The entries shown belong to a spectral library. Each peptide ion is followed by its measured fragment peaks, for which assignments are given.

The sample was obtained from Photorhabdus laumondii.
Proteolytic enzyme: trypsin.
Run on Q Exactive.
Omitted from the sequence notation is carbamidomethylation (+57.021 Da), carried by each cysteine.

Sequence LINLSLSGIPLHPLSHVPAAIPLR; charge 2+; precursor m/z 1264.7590
<pre>
- 1617.964 : 100 y15
- 1270.766 : 64 y12
- 737.468 : 43 y7
- 809.485 : 31 y15++
- 385.256 : 20 y3
- 1258.757 : 18 b12
- 1407.825 : 15 y13
- 341.219 : 14 b3
- 1256.262 : 14 prec-NH3++
- 911.558 : 14 b9
- 798.473 : 13 b8
- 1792.052 : 12 b17
- 1875.107 : 11 y18
- 894.536 : 10 y17++
- 780.462 : 10 b8-H2O
- 781.451 : 10 b8-NH3
- 1788.076 : 9 y17
- 2145.273 : 8 b21 iso1
- 1152.178 : 8 y22++ iso1
- 523.322 : 8 b5-H2O
- 836.540 : 7 y8
- 175.119 : 7 y1
- 973.603 : 7 y9
- 636.409 : 7 b6-H2O
- 541.337 : 7 b5
- 1255.778 : 6
- 938.054 : 6 y18++
- 1060.634 : 6 y10
- 893.545 : 6 b9-H2O
- 2144.276 : 6 b21
- 1038.615 : 5 y20++ iso1
- 1692.987 : 5 b16
- 763.442 : 5
- 454.303 : 5 b4
- 410.240 : 5
- 1688.914 : 5
- 667.380 : 5
- 762.455 : 4
- 2075.224 : 4 y20
- 866.537 : 4
- 1151.678 : 4 y22++
- 704.413 : 4 y13++
- 227.176 : 4 b2
- 685.385 : 4
- 668.369 : 4
- 2146.239 : 4
- 228.134 : 4 int. IN
- 348.204 : 4 int. PLH
- 883.555 : 4 a9
- 1242.701 : 4
- 881.503 : 4
- 649.369 : 4
- 498.343 : 4 y4
- 1038.112 : 4 y20++
- 782.444 : 3 b8-NH3 iso1
- 1989.202 : 3
- 994.600 : 3 y19++
- 1257.238 : 3
- 524.318 : 3 b5-H2O iso1
- 1988.238 : 3
- 1230.773 : 3 a12
- 1095.160 : 3
- 345.214 : 3
- 1520.910 : 3 y14
</pre>
Match probability: 0.99

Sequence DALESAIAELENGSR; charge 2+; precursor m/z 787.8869
<pre>
- 875.423 : 100 y8
- 988.507 : 61 y9
- 1146.577 : 57 y11
- 804.385 : 41 y7
- 187.072 : 35 b2
- 300.155 : 35 b3
- 675.344 : 28 y6
- 1059.544 : 27 y10
- 1275.625 : 23 y12
- 301.188 : 23
- 243.134 : 21 int. LE
- 433.216 : 20 y4
- 569.258 : 20 b6-H2O
- 562.259 : 19 y5
- 327.130 : 18
- 587.268 : 17 b6
- 440.215 : 17
- 120.081 : 17
- 172.072 : 16
- 429.199 : 14 b4
- 136.076 : 13
- 159.077 : 11 a2
- 185.129 : 10 int. AL
- 412.218 : 9
- 175.120 : 9 y1
- 498.220 : 7 b5-H2O
- 272.163 : 7 a3
- 1012.611 : 7
- 215.140 : 7 int. LE-CO
- 330.167 : 7 int. LES
- 319.173 : 7 y3
- 700.352 : 7 b7
- 271.140 : 7
- 401.202 : 7 a4
- 314.171 : 6 int. ALE
- 129.103 : 6
- 147.113 : 6
- 159.092 : 6
- 516.229 : 6 b5
- 157.134 : 6 int. AL-CO
- 727.455 : 6
- 1074.566 : 6
- 229.119 : 5
- 1175.669 : 5
- 383.196 : 5
- 826.534 : 5
- 201.088 : 5 int. AE
- 171.150 : 5
- 244.093 : 5 int. EN
- 456.171 : 5
- 226.120 : 5
- 227.176 : 4
- 312.153 : 4 int. LES-H2O
- 726.455 : 4
- 213.088 : 4
- 255.135 : 4
- 288.117 : 4 int. ESA
- 270.108 : 4 int. ESA-H2O
- 825.528 : 4
- 858.398 : 4 y8-NH3
- 204.134 : 4
- 216.098 : 4 int. EN-CO
- 199.072 : 4
- 187.108 : 4
</pre>
Match probability: 0.99